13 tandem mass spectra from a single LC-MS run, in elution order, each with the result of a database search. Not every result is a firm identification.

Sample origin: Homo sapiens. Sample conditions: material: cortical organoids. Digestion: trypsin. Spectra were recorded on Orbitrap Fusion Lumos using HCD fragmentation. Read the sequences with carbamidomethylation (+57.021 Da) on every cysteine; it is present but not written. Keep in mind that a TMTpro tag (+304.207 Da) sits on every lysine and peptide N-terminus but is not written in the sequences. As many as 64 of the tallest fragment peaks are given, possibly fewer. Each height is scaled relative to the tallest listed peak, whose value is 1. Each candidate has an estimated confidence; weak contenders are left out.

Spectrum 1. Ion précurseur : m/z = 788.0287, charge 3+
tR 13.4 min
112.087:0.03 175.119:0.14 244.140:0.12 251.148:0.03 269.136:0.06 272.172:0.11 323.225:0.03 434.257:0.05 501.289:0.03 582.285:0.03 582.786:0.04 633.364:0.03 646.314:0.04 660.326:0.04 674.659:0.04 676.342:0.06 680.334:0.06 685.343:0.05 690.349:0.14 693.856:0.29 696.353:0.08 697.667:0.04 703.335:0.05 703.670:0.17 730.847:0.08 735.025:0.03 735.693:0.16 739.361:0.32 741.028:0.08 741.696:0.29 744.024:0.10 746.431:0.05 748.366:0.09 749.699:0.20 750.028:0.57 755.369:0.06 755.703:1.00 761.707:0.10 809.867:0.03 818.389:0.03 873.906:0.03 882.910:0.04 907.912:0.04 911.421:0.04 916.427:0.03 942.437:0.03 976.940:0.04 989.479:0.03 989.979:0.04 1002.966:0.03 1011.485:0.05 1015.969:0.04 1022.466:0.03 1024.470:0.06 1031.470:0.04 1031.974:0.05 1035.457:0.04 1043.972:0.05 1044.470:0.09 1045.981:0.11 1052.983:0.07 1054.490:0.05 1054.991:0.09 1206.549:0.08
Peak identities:
| m/z | ion |
|---|---|
| 175.119 | y1 +R |
| 434.257 | b1 +E |
| 582.285 | b8++ |
| 646.314 | b10++ +AG |
| 244.140 | y2-H3PO4 |
| 501.289 | y4-H3PO4 |
| 251.148 | y4-H3PO4++ |
| 873.906 | b14-NH3++ |
| 755.369 | precursor-H3PO4+++ |
| 112.087 | immonium R-NH3 |
| 582.786 | b8++ isotope |
Peptide candidates:
- EGRGESENAGTNQETRS(ph)R - moderate, 80%
- EGRGESENAGTNQET(ph)RSR - very weak, 10%
The site of the modification is ambiguous.
Protein match: Serine/arginine-rich splicing factor 4 (SRSF4, Q08170) | Position in protein: 426-443

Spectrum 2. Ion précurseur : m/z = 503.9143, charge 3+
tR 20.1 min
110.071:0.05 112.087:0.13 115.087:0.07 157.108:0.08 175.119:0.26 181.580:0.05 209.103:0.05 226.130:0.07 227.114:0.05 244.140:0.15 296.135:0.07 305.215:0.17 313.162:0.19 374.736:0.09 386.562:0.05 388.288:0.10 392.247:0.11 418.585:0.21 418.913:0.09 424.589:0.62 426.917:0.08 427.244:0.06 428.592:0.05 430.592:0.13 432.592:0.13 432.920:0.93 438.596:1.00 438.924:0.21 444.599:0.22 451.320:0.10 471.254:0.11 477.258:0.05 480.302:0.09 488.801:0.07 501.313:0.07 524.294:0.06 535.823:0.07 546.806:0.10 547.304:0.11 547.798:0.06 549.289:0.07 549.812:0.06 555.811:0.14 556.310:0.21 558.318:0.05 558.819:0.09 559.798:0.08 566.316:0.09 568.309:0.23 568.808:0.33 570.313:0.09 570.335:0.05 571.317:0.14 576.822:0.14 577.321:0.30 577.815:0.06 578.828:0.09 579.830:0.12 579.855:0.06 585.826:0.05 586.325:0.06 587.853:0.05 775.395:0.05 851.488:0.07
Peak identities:
| m/z | ion |
|---|---|
| 175.119 | y1 +R |
| 392.247 | b1 +S |
| 374.736 | b4++ +ISR |
| 501.313 | b6++ +PR |
| 157.108 | y1-H2O |
| 244.140 | y2-H3PO4 |
| 535.823 | b7-H3PO4++ |
| 471.254 | precursor-H3PO4+++ |
| 112.087 | immonium R-NH3 |
| 305.215 | cleaved tag |
Peptide candidates:
- SISRPRS(ph)S(ph)R - strong, 90%
Modifications: phosphorylation on S7 and phosphorylation on S8 | Calculated mass: 1508.7186 Da | Precursor error: +1.6 ppm | Backbone bonds with an ion: 4 of 8 | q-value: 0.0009 | Protein match: Serine/arginine-rich splicing factor 7 (SRSF7, Q16629) | Position in protein: 202-210

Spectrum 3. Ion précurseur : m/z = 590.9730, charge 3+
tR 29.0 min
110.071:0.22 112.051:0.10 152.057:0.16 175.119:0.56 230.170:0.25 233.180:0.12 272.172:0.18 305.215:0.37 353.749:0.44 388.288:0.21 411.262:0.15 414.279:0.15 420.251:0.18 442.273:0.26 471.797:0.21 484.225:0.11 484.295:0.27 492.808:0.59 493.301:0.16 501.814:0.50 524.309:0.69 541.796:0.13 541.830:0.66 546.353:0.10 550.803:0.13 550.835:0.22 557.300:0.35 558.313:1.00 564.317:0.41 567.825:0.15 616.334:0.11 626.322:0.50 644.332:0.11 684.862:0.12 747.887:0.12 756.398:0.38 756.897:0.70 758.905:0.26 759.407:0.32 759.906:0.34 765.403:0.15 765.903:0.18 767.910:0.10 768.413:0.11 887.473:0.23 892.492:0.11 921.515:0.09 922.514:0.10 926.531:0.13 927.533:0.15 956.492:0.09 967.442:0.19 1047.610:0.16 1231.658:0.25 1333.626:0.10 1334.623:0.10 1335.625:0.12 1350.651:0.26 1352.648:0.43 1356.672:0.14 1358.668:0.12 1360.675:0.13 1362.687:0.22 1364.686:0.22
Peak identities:
| m/z | ion |
|---|---|
| 175.119 | y1 +R |
| 353.749 | y3++ +VK |
| 411.262 | y4++ +D |
| 1047.610 | y6 +PE |
| 524.309 | y6++ |
| 442.273 | b1 +H |
| 557.300 | b2 +D |
| 1231.658 | y8-H3PO4 |
| 616.334 | y8-H3PO4++ |
| 626.322 | b3-H3PO4 |
| 967.442 | b6-H3PO4 |
| 484.225 | b6-H3PO4++ |
| 414.279 | a1 |
| 558.313 | precursor-H3PO4+++ |
| 110.071 | immonium H |
| 305.215 | cleaved tag |
Peptide candidates:
- HDS(ph)PEDVKR - very strong, 99%
Modifications: phosphorylation on S3 | Calculated mass: 1769.8959 Da | Precursor error: +0.7 ppm | Backbone bonds with an ion: 6 of 8 | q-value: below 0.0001 | Protein match: Stress-induced-phosphoprotein 1 (STIP1, P31948) | Position in protein: 479-487

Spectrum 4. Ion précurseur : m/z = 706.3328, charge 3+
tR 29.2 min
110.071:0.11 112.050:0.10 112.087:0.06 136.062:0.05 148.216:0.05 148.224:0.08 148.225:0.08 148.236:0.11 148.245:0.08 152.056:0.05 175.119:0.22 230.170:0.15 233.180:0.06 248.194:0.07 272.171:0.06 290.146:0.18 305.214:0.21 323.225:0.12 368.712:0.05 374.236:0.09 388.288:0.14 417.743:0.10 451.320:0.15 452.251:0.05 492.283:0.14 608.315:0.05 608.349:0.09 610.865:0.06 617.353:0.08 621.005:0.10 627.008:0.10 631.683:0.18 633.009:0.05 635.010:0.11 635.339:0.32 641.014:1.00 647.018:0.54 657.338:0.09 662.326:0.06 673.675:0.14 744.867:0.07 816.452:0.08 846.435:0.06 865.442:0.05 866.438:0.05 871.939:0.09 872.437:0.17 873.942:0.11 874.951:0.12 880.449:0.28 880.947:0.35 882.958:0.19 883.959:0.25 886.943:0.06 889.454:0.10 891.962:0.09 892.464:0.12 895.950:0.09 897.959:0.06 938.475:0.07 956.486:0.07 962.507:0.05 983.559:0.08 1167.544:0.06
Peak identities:
| m/z | ion |
|---|---|
| 451.320 | y1 +K |
| 983.559 | y5 |
| 492.283 | y5++ |
| 673.675 | precursor-H3PO4+++ |
| 110.071 | immonium H |
| 112.087 | immonium R-NH3 |
| 305.214 | cleaved tag |
Peptide candidates:
- S(ph)RS(ph)HSDNDRFK - very weak, 30%
- S(ph)RSHS(ph)DNDRFK - very weak, 25%
The site of the modification is ambiguous.

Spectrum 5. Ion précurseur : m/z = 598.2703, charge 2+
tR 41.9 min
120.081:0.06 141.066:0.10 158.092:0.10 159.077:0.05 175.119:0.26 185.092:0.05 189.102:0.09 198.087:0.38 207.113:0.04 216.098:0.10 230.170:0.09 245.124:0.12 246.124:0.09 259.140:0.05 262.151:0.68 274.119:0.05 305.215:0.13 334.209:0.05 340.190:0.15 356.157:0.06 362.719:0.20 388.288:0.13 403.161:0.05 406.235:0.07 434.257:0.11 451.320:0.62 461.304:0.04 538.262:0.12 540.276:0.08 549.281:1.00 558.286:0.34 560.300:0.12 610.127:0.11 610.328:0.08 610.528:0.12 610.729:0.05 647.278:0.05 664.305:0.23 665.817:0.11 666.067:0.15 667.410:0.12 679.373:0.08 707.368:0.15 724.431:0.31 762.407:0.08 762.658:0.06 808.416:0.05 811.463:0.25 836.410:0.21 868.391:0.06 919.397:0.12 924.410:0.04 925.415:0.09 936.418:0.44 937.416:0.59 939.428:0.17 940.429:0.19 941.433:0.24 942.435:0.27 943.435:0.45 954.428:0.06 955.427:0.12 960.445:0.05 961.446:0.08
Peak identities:
| m/z | ion |
|---|---|
| 175.119 | y1 +R |
| 262.151 | y2 +S |
| 538.262 | y4 +FE |
| 434.257 | b1 +E |
| 158.092 | y1-NH3 |
| 245.124 | y2-NH3 |
| 664.305 | y6-H3PO4 |
| 560.300 | b3-H3PO4 |
| 707.368 | b4-H3PO4 |
| 836.410 | b5-H3PO4 |
| 549.281 | precursor-H3PO4++ |
| 120.081 | immonium F |
| 305.215 | cleaved tag |
Peptide candidates:
- EGS(ph)FESR - very strong, 99%
Modifications: phosphorylation on S3 | Calculated mass: 1194.5243 Da | Precursor error: +1.5 ppm | Backbone bonds with an ion: 4 of 6 | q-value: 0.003 | Protein match: 1-phosphatidylinositol 4,5-bisphosphate phosphodiesterase gamma-1 (PLCG1, P19174) | Position in protein: 1246-1252

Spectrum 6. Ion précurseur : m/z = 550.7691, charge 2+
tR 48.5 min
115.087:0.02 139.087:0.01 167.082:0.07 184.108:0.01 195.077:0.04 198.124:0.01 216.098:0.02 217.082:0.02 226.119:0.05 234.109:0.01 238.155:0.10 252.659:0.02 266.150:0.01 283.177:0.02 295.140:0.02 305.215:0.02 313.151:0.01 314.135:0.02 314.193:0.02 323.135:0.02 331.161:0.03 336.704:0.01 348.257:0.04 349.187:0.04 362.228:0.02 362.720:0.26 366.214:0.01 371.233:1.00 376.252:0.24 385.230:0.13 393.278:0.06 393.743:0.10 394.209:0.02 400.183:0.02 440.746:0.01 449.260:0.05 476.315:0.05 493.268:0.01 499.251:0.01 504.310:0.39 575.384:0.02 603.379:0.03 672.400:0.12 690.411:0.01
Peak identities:
| m/z | ion |
|---|---|
| 234.109 | y2 +QS |
| 331.161 | y3 +P |
| 376.252 | b1 +A |
| 504.310 | b2 +Q |
| 603.379 | b3 +V |
| 216.098 | y2-H2O |
| 217.082 | y2-NH3 |
| 313.151 | y3-H2O |
| 314.135 | y3-NH3 |
| 400.183 | y4-H3PO4 |
| 499.251 | y5-H3PO4 |
| 672.400 | b4-H3PO4 |
| 348.257 | a1 |
| 476.315 | a2 |
| 575.384 | a3 |
| 305.215 | cleaved tag |
Peptide candidates:
- AQVS(ph)PQS - very strong, 99%
Modifications: phosphorylation on S4 | Calculated mass: 1099.5235 Da | Precursor error: +0.1 ppm | Backbone bonds with an ion: 5 of 6 | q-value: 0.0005 | Protein match: Serine/arginine repetitive matrix protein 1 (SRRM1, Q8IYB3) | Position in protein: 898-904

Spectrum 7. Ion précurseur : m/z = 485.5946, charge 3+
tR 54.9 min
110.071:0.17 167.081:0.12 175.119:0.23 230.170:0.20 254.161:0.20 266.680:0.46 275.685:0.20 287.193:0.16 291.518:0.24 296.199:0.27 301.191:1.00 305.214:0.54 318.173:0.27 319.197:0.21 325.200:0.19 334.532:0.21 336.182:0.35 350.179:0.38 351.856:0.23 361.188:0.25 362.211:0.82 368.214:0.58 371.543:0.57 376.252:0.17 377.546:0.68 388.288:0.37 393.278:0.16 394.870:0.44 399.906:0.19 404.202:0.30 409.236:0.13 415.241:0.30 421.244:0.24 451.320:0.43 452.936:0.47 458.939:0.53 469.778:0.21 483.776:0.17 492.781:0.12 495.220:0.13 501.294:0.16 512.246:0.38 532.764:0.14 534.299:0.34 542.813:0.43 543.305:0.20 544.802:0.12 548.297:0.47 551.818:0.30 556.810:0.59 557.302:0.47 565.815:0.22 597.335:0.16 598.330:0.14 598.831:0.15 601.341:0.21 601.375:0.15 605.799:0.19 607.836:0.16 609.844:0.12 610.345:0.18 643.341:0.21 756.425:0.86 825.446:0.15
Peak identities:
| m/z | ion |
|---|---|
| 756.425 | y6 |
| 376.252 | b1 +A |
| 266.680 | b2++ +R |
| 350.179 | b3++ +S(ph) |
| 605.799 | b7++ |
| 825.446 | y7-H3PO4 |
| 601.375 | b3-H3PO4 |
| 301.191 | b3-H3PO4++ |
| 532.764 | b6-NH3++ |
| 556.810 | b7-H3PO4++ |
| 452.936 | precursor-H3PO4+++ |
| 512.246 | internal-PREE |
| 305.214 | cleaved tag |
Peptide candidates:
- ARS(ph)PREEIL - very strong, 99%
Modifications: phosphorylation on S3 | Calculated mass: 1453.7615 Da | Precursor error: +0.3 ppm | Backbone bonds with an ion: 4 of 8 | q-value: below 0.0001 | Protein match: Dyslexia-associated protein KIAA0319-like protein (KIAA0319L, Q8IZA0) | Position in protein: 1041-1049

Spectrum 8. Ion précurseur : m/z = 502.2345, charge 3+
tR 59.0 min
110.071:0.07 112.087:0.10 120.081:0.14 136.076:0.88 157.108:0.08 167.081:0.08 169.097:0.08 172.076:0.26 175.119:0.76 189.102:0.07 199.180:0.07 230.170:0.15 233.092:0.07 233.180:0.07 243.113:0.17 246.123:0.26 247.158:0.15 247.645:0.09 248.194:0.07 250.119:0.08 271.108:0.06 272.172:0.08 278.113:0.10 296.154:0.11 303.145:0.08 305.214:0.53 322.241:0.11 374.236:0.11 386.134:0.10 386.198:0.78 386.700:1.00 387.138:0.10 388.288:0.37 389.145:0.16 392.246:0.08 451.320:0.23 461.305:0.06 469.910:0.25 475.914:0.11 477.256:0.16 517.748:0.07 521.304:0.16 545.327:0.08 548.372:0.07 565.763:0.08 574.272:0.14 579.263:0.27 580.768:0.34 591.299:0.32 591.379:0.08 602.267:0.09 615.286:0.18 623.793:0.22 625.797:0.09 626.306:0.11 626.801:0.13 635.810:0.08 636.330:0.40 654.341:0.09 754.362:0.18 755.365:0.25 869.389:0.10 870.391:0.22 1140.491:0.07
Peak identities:
| m/z | ion |
|---|---|
| 175.119 | y1 +R |
| 247.645 | y3++ +YR |
| 386.198 | y5++ +YN |
| 157.108 | y1-H2O |
| 477.256 | y3-NH3 |
| 591.299 | y4-NH3 |
| 296.154 | y4-NH3++ |
| 754.362 | y5-NH3 |
| 869.389 | y6-NH3 |
| 521.304 | b2-H3PO4 |
| 636.330 | b3-H3PO4 |
| 112.087 | immonium R-NH3 |
| 120.081 | immonium F |
| 136.076 | immonium Y |
| 305.214 | cleaved tag |
Peptide candidates:
- S(ph)FDYNYRR - very strong, 99%
Modifications: phosphorylation on S1 | Calculated mass: 1503.6832 Da | Precursor error: -1.0 ppm | Backbone bonds with an ion: 3 of 7 | Protein match: Serine/arginine-rich splicing factor 10 (SRSF10, O75494) | Position in protein: 133-140

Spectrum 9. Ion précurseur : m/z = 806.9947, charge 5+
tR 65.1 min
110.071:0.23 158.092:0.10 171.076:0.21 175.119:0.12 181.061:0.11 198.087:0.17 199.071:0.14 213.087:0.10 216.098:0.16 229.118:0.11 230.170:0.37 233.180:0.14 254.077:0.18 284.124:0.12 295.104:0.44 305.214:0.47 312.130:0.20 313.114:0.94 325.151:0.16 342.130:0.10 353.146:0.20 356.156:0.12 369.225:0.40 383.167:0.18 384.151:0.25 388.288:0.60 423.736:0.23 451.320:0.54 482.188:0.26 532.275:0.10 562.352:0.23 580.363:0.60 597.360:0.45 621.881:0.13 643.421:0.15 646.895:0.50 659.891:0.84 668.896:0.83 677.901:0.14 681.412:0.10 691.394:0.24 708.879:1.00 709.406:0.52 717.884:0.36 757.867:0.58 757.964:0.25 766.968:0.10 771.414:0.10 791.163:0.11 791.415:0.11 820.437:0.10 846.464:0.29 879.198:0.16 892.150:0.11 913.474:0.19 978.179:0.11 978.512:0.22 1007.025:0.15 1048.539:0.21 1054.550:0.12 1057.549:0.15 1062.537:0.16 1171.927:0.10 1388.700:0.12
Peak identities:
| m/z | ion |
|---|---|
| 451.320 | y1 +K |
| 580.363 | y2 +E |
| 681.412 | y3 +T |
| 621.881 | y5++ +KE |
| 597.360 | b5++ |
| 646.895 | b6++ +V |
| 562.352 | y2-H2O |
| 305.214 | cleaved tag |
Peptide candidates:
- EAQQKVPDEEENEES(ph)DNEKETEK - strong, 90%
Modifications: phosphorylation on S15 | Calculated mass: 4029.9686 Da | Precursor error: -7.8 ppm | Backbone bonds with an ion: 6 of 22 | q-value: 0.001 | Protein match: DNA topoisomerase 2-alpha (TOP2A, P11388) | Position in protein: 1092-1114

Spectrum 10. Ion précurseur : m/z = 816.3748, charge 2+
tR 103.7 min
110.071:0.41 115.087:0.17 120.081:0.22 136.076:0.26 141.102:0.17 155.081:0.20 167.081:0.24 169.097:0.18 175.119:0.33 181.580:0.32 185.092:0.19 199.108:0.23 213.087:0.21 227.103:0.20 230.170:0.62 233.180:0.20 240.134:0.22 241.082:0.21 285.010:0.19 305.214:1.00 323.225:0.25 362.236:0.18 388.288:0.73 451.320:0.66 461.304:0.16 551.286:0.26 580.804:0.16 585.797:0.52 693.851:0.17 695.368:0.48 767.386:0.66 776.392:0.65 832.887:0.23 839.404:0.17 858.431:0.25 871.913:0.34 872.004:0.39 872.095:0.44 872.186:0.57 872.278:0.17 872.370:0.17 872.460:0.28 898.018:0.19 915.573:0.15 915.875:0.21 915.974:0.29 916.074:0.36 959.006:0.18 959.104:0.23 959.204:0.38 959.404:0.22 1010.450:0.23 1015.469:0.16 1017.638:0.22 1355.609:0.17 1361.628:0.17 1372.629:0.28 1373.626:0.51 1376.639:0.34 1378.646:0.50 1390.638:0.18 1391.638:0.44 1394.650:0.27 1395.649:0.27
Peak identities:
| m/z | ion |
|---|---|
| 362.236 | b1 +G |
| 695.368 | b4 +FGE |
| 858.431 | b5 +Y |
| 551.286 | b7++ +SR |
| 839.404 | y7-H3PO4 |
| 585.797 | b8-H3PO4++ |
| 767.386 | precursor-H3PO4++ |
| 120.081 | immonium F |
| 136.076 | immonium Y |
| 305.214 | cleaved tag |
Peptide candidates:
- GFGEYSRS(ph)PTF - very strong, 98%
Modifications: phosphorylation on S8 | Calculated mass: 1630.7353 Da | Precursor error: -0.2 ppm | Backbone bonds with an ion: 4 of 10 | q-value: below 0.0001 | Protein match: BRCA1-A complex subunit Abraxas 1 (ABRAXAS1, Q6UWZ7) | Position in protein: 399-409

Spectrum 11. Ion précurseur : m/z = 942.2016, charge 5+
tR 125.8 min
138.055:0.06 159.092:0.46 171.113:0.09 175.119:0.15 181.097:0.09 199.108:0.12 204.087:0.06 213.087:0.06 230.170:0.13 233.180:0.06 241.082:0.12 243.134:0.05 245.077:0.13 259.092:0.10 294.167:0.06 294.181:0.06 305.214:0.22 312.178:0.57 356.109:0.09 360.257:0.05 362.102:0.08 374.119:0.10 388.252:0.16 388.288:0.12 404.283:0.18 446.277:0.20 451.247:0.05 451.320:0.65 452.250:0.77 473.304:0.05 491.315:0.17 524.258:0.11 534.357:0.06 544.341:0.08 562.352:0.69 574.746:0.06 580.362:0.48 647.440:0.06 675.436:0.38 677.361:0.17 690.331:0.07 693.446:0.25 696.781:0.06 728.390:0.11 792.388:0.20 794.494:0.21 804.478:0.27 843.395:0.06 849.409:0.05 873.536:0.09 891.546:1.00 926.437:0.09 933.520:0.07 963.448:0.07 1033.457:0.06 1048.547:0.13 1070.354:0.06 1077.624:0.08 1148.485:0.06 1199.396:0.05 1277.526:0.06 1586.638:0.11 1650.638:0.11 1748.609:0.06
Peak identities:
| m/z | ion |
|---|---|
| 175.119 | y1 +R |
| 690.331 | y13++ |
| 1277.526 | y33+++ |
| 452.250 | b1 +M(ox) |
| 1586.638 | b24++ |
| 1148.485 | b17-NH3++ |
| 159.092 | immonium W |
| 305.214 | cleaved tag |
Peptide candidates:
- M(ox)HCGADGEWLVPVGRCS(ph)CS(ph)AGFQERGDFCEGIQLAGGR - weak, 60%

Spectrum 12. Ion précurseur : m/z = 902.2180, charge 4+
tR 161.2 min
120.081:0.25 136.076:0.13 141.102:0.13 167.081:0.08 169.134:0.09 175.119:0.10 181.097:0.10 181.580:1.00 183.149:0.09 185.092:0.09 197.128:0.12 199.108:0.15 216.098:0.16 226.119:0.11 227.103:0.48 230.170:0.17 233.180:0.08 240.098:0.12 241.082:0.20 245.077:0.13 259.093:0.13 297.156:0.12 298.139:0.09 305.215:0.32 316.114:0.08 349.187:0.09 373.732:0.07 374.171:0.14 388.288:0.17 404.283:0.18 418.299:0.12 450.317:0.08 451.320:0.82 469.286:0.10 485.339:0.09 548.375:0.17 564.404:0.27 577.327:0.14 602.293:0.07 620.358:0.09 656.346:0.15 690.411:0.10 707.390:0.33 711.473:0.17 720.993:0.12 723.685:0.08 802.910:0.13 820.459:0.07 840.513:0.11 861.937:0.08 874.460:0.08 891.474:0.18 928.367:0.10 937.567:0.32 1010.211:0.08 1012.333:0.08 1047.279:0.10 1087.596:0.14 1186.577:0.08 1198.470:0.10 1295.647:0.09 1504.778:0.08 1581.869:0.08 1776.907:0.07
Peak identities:
| m/z | ion |
|---|---|
| 451.320 | y1 +K |
| 564.404 | y2 +L |
| 711.473 | y3 +F |
| 840.513 | y4 +E |
| 937.567 | y5 +P |
| 469.286 | y5++ |
| 404.283 | b1 +V |
| 620.358 | b3 +SE |
| 707.390 | b4 +S |
| 891.474 | b6 +PS |
| 1087.596 | b8 +PV |
| 1504.778 | b12 |
| 297.156 | internal-PAQ |
| 374.171 | internal-PEF |
| 602.293 | internal-PAQFAS |
| 120.081 | immonium F |
| 305.215 | cleaved tag |
Peptide candidates:
- VSESPSPVTTNTPAQFASVS(ph)PTVPEFLK - weak, 60%
- VSESPSPVTTNTPAQFAS(ph)VSPTVPEFLK - very weak, 20%
- VSESPSPVTTNT(ph)PAQFASVSPTVPEFLK - very weak, 5%
The site of the modification is ambiguous.
Protein match: Myocardin-related transcription factor B (MRTFB, Q9ULH7) | Position in protein: 206-233

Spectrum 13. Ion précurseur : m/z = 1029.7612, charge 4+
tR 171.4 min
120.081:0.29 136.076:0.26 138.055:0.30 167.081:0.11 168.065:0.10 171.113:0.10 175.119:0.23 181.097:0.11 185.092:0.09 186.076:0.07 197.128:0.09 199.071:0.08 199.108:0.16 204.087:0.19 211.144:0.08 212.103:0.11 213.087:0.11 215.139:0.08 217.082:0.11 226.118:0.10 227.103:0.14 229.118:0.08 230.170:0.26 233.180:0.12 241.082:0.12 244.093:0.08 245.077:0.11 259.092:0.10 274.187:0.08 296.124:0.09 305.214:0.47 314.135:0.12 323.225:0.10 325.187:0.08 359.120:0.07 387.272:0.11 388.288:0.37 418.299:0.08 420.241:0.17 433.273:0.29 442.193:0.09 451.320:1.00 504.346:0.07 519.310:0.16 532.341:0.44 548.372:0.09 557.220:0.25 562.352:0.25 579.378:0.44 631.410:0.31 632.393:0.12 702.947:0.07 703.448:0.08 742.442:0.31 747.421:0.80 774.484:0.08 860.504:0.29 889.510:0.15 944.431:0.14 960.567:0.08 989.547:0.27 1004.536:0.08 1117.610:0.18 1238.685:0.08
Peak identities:
| m/z | ion |
|---|---|
| 451.320 | y1 +K |
| 579.378 | y2 +Q |
| 742.442 | y3 +Y |
| 889.510 | y4 +F |
| 1004.536 | y5 +D |
| 420.241 | b1 +D |
| 519.310 | b2 +V |
| 632.393 | b3 +L |
| 747.421 | b4 +D |
| 860.504 | b5 +I |
| 989.547 | b6 +E |
| 1117.610 | b7 +Q |
| 562.352 | y2-NH3 |
| 171.113 | internal-PT-CO |
| 181.097 | internal-PT-H2O |
| 199.071 | internal-TD-H2O |
| 199.108 | internal-PT |
| 217.082 | internal-TD |
| 227.103 | internal-EP |
| 229.118 | internal-LD |
| 244.093 | internal-DQ |
| 296.124 | internal-PTD-H2O |
| 314.135 | internal-PTD |
| 359.120 | internal-DQD |
| 442.193 | internal-PTDQ |
| 557.220 | internal-PTDQD |
| 120.081 | immonium F |
| 136.076 | immonium Y |
| 305.214 | cleaved tag |
Peptide candidates:
- DVLDIEQFS(ph)T(ph)VKGVELEPTDQDFYQK - weak, 40%
- DVLDIEQFS(ph)TVKGVELEPT(ph)DQDFYQK - very weak, 30%
- DVLDIEQFST(ph)VKGVELEPT(ph)DQDFYQK - very weak, 20%
The site of the modification is ambiguous.
Protein match: G protein-coupled receptor kinase 6 (GRK6, P43250) | Position in protein: 476-501